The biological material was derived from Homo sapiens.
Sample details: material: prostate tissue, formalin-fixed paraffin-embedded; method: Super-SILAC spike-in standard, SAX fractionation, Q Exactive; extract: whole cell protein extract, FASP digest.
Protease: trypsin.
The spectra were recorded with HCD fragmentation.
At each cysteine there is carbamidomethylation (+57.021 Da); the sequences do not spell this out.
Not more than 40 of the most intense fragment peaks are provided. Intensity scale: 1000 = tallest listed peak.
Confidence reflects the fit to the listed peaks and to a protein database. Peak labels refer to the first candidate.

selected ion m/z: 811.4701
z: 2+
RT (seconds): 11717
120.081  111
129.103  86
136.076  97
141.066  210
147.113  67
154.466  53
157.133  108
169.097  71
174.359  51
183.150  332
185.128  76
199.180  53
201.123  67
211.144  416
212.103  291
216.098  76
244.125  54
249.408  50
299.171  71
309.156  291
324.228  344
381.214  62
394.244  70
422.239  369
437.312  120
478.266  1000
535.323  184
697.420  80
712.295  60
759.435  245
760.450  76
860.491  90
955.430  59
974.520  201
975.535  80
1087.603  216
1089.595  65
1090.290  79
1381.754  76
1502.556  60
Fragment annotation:
- y1 +K, 147.113
- y3 +SF, 381.214
- y4 +P, 478.266
- y7 +PAI, 759.435
- y8 +T, 860.491
- b1 +(+43.01)-P, 141.066
- b2 +A, 212.103
- b3 +P, 309.156
- b4 +L, 422.239
- b5 +L, 535.323
- y1-H2O, 129.103
- a4, 394.244
- AI-CO internal, 157.133
- AP internal, 169.097
- PL-CO internal, 183.150
- AI internal, 185.128
- PL internal, 211.144
- NT internal, 216.098
- PLL internal, 324.228
- PLLL internal, 437.312
- immonium F, 120.081
Peptide matches:
- (+43.01)-PAPLLLNTPAIPSFK (secure)
Elemental formula: C77H124N18O20 | Theoretical neutral mass: 1620.9239 Da | Bonds covered: 10 of 14 | Protein match: Alpha-methylacyl-CoA racemase (AMACR, Q9UHK6) | Species: Homo sapiens | Neutral mass: 1620.926 Da